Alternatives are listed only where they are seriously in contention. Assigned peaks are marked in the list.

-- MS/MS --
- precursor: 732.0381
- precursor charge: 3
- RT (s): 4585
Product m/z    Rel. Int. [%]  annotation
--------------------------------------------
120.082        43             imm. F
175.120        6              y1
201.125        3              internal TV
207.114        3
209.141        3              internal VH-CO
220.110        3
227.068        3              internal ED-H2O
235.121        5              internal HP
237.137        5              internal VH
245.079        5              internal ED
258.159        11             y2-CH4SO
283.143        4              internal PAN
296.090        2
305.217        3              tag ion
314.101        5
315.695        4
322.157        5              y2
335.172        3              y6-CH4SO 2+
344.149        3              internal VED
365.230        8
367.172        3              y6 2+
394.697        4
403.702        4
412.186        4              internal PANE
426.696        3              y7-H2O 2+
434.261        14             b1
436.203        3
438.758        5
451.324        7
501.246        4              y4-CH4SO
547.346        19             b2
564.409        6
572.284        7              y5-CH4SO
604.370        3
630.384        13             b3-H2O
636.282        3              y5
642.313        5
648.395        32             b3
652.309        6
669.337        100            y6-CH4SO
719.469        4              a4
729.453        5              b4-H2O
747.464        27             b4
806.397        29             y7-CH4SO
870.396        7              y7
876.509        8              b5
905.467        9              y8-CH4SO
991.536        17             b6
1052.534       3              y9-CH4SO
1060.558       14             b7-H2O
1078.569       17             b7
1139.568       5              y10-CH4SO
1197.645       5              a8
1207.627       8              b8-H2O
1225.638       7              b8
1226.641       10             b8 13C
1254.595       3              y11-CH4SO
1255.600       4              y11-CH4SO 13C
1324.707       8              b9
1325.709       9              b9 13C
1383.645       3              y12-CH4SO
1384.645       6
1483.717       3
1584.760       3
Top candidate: [+304.2071]-EITVEDSFVHPANEM[+15.9949]R
P(correct): 99%
Mods: a TMTpro tag on the N-terminus and oxidation on M15
Molecular formula: C88[13C]7H149N23[15N]2O32S
Theoretical neutral mass: 2193.0697 Da
Error: +10.4 ppm
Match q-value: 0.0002
Taxon: Mus musculus
Measured neutral mass: 2193.092 Da

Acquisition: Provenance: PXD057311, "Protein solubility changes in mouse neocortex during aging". Source species: Mus musculus. Sample details: run type: fraction series; material: neocortex; fraction: basic pH fraction 42. Protease: trypsin. Peptides were fragmented with HCD and the spectra were recorded on Orbitrap Exploris 480.